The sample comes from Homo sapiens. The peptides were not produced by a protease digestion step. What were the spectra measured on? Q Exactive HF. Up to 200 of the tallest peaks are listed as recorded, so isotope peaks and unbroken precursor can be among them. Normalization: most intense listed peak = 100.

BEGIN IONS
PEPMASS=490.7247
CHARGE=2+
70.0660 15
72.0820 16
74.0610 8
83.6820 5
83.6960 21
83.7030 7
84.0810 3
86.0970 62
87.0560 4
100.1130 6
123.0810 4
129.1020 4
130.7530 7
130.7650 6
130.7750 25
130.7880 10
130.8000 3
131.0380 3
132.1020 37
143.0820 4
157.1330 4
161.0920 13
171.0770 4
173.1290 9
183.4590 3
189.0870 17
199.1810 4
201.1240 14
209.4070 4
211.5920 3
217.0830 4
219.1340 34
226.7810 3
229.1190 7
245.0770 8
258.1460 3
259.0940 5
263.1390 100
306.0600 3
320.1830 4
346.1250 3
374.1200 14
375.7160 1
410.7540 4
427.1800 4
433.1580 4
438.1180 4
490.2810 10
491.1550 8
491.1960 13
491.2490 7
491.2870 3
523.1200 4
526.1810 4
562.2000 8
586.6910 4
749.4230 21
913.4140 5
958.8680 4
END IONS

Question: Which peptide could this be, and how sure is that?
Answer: STDEEVTSL
Match confidence: almost certain
Other candidates: nothing close

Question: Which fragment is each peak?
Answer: 72.0820 is imm(V), 74.0610 is imm(T), 86.0970 is imm(L/I), 132.1020 is y1, 161.0920 is a2, 171.0770 is b2-H2O, 189.0870 is b2, 201.1240 is y2-H2O, 219.1340 is y2, 320.1830 is y3, 346.1250 is internal-TDE, 374.1200 is internal-DEE, 433.1580 is b4, 562.2000 is b5

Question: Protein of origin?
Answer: Transcription elongation factor A protein 1 (TCEA1, P23193), residues 57 to 65.

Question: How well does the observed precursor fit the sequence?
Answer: We calculate m/z 490.7246, so the error is +0.3 ppm.